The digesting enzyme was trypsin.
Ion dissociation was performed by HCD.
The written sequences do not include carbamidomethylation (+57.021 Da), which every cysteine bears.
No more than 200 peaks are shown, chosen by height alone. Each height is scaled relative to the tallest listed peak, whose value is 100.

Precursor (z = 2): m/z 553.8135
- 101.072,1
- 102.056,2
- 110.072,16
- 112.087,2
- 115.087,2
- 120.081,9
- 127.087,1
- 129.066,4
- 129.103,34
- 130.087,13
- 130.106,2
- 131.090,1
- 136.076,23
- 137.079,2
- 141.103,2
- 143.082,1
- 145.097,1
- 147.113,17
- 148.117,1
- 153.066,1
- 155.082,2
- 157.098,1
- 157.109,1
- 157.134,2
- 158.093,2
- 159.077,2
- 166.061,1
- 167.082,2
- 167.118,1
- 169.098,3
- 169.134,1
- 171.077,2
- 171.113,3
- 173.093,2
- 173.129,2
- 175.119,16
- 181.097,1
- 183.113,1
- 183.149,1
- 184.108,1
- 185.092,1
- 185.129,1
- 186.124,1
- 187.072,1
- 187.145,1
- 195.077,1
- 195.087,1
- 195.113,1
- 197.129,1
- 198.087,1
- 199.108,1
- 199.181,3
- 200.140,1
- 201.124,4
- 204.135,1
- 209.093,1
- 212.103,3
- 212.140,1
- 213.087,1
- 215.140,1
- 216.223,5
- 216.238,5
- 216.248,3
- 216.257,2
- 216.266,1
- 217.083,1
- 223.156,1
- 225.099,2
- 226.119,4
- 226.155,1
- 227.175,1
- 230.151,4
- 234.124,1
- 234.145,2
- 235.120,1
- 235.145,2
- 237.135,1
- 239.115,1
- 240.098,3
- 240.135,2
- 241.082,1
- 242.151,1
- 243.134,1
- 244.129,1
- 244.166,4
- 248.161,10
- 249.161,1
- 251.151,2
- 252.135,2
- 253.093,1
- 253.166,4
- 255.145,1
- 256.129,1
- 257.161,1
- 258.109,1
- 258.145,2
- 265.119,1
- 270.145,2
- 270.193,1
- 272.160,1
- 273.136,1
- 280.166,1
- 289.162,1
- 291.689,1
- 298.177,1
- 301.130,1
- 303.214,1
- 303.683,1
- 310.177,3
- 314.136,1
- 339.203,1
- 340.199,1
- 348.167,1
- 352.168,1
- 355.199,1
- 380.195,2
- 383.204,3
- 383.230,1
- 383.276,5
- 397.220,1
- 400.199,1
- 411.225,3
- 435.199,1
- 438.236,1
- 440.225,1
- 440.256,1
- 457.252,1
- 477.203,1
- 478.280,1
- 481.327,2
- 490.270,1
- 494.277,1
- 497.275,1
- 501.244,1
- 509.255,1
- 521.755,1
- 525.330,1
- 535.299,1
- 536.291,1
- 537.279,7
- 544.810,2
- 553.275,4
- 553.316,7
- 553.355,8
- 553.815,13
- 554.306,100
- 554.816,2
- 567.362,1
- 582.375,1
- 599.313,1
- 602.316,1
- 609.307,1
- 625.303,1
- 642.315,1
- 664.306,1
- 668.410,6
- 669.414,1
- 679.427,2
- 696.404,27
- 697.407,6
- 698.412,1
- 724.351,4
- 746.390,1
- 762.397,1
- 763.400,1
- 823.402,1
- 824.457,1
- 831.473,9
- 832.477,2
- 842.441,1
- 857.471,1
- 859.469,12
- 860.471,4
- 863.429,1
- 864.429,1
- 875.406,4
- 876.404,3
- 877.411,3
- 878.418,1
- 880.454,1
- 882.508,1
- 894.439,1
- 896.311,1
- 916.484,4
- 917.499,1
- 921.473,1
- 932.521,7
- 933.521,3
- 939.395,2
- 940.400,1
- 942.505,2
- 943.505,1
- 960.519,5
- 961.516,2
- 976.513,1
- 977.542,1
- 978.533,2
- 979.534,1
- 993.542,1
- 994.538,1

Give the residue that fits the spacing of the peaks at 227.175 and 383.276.
Here the gap is 156.101, a match for arginine (R) with its residue mass of 156.101.

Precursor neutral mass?
Result 1105.612 Da; calc: (m/z − 1.00728) × 2.

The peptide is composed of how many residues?
Its length is 9 residues.

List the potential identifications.
ILRPSEYTK
Confidence in the match: 99%

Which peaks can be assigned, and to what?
[(147.11, "y1"), (248.16, "y2"), (411.23, "y3"), (724.35, "y6"), (880.45, "y7"), (993.54, "y8"), (497.28, "y8++"), (227.18, "b2"), (383.28, "b3"), (567.36, "b5"), (696.40, "b6"), (859.47, "b7"), (960.52, "b8"), (129.10, "y1-H2O"), (130.09, "y1-NH3"), (230.15, "y2-H2O"), (863.43, "y7-NH3"), (976.51, "y8-NH3"), (842.44, "b7-NH3"), (942.51, "b8-H2O"), (199.18, "a2"), (668.41, "a6"), (831.47, "a7"), (932.52, "a8"), (544.81, "parent-H2O++"), (553.82, "parent++"), (314.14, "internal PSE"), (477.20, "internal PSEY"), (102.06, "immonium E"), (112.09, "immonium R-NH3"), (136.08, "immonium Y"), (130.11, "y1-H2O isotope"), (131.09, "y1-NH3 isotope"), (137.08, "immonium Y isotope"), (148.12, "y1 isotope"), (249.16, "y2 isotope"), (669.41, "a6 isotope"), (697.41, "b6 isotope"), (698.41, "b6 2nd isotope"), (832.48, "a7 isotope"), (860.47, "b7 isotope"), (864.43, "y7-NH3 isotope"), (933.52, "a8 isotope"), (943.51, "b8-H2O isotope"), (961.52, "b8 isotope"), (994.54, "y8 isotope")]